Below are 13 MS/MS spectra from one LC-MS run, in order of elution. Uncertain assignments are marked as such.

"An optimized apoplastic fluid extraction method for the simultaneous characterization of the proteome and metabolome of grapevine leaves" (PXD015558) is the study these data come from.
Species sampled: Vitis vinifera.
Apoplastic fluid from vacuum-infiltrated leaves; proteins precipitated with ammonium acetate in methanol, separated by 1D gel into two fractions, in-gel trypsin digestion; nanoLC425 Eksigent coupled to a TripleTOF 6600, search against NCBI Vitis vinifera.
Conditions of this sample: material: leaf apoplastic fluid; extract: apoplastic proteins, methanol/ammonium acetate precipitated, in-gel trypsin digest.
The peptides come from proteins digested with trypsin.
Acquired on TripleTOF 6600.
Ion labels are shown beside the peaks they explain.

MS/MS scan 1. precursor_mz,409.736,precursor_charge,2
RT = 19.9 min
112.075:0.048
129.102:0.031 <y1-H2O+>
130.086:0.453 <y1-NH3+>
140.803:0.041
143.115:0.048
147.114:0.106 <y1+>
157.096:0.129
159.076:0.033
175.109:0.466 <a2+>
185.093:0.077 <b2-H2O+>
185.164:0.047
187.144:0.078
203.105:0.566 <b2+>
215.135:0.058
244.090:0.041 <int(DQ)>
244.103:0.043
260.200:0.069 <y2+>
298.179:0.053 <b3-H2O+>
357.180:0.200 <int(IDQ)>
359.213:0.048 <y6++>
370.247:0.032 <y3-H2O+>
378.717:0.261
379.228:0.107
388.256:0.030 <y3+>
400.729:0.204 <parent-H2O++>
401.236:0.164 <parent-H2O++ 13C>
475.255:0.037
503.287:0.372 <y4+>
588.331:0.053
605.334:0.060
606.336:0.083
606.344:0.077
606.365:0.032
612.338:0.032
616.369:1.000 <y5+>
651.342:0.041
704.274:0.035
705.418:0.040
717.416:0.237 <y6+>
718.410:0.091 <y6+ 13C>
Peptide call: TTIDQIK (probable)

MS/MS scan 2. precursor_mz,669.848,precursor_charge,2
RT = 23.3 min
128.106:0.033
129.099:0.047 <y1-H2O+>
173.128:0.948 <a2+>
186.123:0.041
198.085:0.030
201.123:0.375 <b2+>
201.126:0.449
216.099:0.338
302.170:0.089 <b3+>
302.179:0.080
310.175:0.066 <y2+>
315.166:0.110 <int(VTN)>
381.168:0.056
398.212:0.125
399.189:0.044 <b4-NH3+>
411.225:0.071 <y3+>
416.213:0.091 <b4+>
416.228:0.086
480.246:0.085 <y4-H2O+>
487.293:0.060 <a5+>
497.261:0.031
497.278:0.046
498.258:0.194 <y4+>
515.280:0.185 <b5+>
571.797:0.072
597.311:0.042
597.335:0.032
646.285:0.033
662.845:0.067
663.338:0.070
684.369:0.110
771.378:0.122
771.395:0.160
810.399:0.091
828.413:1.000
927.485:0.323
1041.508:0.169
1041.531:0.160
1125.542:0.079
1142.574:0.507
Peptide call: TVTNVGTPASTYK (probable)

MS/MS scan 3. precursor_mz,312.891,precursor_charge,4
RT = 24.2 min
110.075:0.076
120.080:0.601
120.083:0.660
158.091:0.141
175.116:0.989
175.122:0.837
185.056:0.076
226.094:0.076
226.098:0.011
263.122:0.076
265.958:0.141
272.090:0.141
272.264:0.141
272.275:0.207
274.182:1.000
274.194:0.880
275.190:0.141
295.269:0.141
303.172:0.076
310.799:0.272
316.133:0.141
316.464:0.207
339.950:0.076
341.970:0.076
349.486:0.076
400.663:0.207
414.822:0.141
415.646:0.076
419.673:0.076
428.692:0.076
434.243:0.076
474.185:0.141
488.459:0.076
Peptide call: no confident match

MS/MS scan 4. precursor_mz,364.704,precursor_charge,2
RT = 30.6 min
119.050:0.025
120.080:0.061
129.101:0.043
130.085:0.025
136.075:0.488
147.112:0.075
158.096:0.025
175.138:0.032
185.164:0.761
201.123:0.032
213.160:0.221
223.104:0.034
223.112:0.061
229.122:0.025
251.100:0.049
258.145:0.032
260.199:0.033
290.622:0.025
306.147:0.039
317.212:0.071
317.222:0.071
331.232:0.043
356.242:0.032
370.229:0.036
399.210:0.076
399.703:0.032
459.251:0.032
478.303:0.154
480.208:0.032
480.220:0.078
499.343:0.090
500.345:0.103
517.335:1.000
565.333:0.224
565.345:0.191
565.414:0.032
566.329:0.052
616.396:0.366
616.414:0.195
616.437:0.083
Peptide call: not identified

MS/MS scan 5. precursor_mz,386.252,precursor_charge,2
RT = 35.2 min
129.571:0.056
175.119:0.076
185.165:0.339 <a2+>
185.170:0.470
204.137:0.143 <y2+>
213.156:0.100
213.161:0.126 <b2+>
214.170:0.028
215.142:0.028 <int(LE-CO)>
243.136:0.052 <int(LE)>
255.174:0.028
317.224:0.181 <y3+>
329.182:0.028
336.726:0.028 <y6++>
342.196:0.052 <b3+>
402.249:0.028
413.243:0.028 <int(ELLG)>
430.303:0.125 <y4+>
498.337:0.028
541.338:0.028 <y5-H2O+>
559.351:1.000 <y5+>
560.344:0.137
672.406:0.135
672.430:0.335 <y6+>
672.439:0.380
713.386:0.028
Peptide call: VLELLGK (probable)

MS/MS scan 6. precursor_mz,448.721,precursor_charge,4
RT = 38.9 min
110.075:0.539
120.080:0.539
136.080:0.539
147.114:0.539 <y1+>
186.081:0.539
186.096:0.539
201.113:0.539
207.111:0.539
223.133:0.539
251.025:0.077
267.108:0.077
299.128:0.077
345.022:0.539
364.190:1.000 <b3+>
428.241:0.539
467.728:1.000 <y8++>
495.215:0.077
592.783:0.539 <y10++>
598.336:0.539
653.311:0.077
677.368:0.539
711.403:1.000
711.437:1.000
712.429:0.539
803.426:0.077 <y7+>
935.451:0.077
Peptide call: TVYMLSYMGDHIHPK (favoured)

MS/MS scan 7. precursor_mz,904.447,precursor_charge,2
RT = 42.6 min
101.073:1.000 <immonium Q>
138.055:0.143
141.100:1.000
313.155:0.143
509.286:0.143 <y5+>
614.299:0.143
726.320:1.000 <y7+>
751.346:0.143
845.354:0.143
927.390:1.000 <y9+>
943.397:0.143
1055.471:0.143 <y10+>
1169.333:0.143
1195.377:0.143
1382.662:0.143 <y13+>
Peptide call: AIQLVLDQNSGC[+57.0215]GFASK (favoured)

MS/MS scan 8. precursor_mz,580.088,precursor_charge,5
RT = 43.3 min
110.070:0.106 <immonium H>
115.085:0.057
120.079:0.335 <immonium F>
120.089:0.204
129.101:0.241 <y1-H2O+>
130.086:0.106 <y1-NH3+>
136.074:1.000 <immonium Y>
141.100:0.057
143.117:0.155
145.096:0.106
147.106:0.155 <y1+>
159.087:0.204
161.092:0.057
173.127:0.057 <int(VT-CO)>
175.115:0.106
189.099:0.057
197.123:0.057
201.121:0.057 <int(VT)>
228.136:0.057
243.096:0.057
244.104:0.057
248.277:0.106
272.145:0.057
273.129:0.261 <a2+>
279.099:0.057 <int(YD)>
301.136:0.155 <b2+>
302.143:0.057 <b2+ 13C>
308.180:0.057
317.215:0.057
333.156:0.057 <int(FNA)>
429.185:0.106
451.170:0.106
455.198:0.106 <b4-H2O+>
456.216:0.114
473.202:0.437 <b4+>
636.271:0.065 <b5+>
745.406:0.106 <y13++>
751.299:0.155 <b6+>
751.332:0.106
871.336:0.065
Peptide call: HYTAYDLDNWKGVDRFHFNAVVTK (uncertain)

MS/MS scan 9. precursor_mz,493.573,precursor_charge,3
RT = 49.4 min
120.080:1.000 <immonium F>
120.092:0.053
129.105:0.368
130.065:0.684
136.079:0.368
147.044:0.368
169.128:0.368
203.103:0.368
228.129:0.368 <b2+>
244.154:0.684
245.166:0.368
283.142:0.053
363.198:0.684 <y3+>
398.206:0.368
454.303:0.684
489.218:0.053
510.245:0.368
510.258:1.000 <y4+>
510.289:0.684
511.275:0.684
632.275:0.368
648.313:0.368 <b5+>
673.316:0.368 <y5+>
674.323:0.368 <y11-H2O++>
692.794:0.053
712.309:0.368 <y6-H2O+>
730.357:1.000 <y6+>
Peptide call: INAYWTGYFTSR (probable)

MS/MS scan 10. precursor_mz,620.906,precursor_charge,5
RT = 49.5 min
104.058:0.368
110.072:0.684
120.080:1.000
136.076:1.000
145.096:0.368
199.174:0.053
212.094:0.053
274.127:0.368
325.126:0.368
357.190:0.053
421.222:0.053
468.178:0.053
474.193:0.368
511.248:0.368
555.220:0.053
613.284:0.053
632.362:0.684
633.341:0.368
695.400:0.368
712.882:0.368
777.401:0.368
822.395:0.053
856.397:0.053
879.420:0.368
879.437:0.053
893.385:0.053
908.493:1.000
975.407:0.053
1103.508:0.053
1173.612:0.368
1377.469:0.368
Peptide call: unassigned

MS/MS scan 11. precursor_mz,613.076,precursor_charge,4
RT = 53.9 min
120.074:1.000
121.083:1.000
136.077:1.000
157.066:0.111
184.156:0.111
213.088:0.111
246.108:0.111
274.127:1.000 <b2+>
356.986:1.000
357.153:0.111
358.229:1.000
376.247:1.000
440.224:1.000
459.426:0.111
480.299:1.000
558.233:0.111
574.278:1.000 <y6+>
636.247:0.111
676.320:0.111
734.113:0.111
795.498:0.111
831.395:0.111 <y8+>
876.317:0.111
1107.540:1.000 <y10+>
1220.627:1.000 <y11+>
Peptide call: SWFKPSGNILVIFEEKGGDPTK (uncertain)

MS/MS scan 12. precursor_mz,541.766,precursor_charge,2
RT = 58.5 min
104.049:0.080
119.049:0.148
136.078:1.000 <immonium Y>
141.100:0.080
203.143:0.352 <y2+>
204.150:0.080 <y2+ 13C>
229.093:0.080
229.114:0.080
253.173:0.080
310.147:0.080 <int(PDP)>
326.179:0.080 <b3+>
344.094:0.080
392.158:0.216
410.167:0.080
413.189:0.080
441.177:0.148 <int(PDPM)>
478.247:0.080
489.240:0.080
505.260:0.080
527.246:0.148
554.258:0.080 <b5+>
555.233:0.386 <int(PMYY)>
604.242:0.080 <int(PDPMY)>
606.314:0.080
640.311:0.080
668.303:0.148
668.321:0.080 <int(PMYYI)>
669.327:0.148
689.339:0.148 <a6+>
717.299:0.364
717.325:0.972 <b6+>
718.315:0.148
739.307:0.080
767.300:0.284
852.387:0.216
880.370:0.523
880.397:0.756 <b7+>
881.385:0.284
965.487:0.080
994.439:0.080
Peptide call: LPDPMYYIA (favoured)

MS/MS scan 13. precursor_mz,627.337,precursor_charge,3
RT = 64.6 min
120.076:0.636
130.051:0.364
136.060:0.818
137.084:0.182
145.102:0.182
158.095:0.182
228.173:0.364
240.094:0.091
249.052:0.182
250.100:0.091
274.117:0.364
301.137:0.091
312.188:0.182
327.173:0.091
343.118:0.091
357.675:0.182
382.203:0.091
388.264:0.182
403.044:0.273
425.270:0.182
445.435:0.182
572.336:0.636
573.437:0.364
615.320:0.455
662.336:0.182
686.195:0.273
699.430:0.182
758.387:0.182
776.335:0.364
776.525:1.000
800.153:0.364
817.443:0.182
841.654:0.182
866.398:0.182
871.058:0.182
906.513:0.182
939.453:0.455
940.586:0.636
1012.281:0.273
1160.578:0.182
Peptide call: none found